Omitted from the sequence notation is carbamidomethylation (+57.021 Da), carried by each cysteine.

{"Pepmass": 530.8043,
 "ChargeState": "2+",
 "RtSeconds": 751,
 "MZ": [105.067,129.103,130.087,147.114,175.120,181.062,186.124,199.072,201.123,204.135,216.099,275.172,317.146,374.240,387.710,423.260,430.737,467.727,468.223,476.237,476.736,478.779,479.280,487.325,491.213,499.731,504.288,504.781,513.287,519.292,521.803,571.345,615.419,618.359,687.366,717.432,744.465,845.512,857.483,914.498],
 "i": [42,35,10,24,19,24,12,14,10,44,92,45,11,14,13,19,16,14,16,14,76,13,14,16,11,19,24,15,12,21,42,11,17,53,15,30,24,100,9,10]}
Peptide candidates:
* SQTEKLVAGK 99%
Modifications: none; Molecular formula: C45H81N13O16; Share of listed intensity explained: 57%; Backbone bonds with an ion: 8 of 9; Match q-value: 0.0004; Protein match: Semenogelin-1 (SEMG1, P04279); Protein positions: 376-385; Organism: Homo sapiens; Order not shown by the fragments: S1-Q2
Fragment matches:
- 845.512: y8
- 216.099: b2
- 275.172: y3
- 204.135: y2
- 521.803: prec-H2O^2+
- 129.103: y1-H2O
- 147.114: y1
- 744.465: y7
- 423.260: y8^2+
- 615.419: y6
- 487.325: y5
- 687.366: b6
- 479.280: y9-NH3^2+ 13C
- 374.240: y4
- 199.072: b2-NH3
- 478.779: y9-NH3^2+
- 186.124: y2-H2O
- 317.146: b3
- 914.498: b9
- 130.087: y1-NH3
- 857.483: b8

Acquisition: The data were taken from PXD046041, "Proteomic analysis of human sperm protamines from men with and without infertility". The sample was sourced from Homo sapiens. Sample details: material: sperm; extract: acid-extracted protamines, gel bands of protamine 1 and 2. Digested with trypsin. The mass spectrometer used for acquisition was Orbitrap Fusion Lumos.